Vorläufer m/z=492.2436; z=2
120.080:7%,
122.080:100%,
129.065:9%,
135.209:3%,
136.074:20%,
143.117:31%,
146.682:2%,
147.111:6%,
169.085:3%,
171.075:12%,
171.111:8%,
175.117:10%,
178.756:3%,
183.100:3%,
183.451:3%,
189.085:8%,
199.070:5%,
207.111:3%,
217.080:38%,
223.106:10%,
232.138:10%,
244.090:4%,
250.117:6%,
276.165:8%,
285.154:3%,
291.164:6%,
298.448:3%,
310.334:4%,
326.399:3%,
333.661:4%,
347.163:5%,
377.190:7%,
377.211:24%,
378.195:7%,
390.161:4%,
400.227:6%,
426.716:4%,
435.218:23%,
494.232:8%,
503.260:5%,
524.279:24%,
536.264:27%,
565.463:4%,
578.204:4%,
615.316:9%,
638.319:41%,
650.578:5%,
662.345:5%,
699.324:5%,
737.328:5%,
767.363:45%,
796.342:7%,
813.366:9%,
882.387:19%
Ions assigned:
136.074	imm. Y
143.117	a2
147.111	y1
171.111	b2
285.154	b3
291.164	y3
378.195	y4
435.218	y5
536.264	y6
699.324	y7
796.342	y8-NH3
813.366	y8
Leading candidate: GLNYTGSSGK
P(correct): 99%
Lower-ranked matches: -
Mods: none
Precursor error: +0.7 ppm
Bonds covered: 7 of 9
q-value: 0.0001
Measured neutral mass: 982.473 Da
Residues whose order the peaks leave open: G1-L2, S8-G9

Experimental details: The analysed material came from Arabidopsis thaliana. Sample details: strain: Col-0; extract: anti-YFP co-immunoprecipitate. enzyme=trypsin. MS/MS acquired on Q Exactive. These are deconvoluted peaks, so an ion of higher charge, the precursor included, can appear at its 1+ m/z.